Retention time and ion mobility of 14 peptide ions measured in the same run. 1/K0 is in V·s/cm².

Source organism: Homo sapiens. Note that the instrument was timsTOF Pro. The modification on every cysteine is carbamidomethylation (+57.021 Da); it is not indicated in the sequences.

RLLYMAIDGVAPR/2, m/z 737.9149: 36.2 min, 1/K0 1.053
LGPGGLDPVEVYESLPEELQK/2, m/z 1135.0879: 53.1 min, 1/K0 1.220
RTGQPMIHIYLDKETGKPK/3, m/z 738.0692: 21.6 min, 1/K0 0.996
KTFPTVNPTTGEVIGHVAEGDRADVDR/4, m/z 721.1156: 30.7 min, 1/K0 0.955
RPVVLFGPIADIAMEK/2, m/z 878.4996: 46.4 min, 1/K0 1.128
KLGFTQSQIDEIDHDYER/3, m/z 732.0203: 31.9 min, 1/K0 0.976
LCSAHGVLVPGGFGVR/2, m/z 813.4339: 32.8 min, 1/K0 1.074
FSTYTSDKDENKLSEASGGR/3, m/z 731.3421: 20.0 min, 1/K0 0.924
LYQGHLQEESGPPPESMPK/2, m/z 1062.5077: 25.1 min, 1/K0 1.198
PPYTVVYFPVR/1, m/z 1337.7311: 41.5 min, 1/K0 1.165
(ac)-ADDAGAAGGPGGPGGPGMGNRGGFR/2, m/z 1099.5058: 27.3 min, 1/K0 1.176
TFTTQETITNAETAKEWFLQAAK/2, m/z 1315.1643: 46.0 min, 1/K0 1.329
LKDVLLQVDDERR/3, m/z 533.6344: 26.3 min, 1/K0 0.816
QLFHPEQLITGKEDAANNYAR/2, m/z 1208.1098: 32.9 min, 1/K0 1.225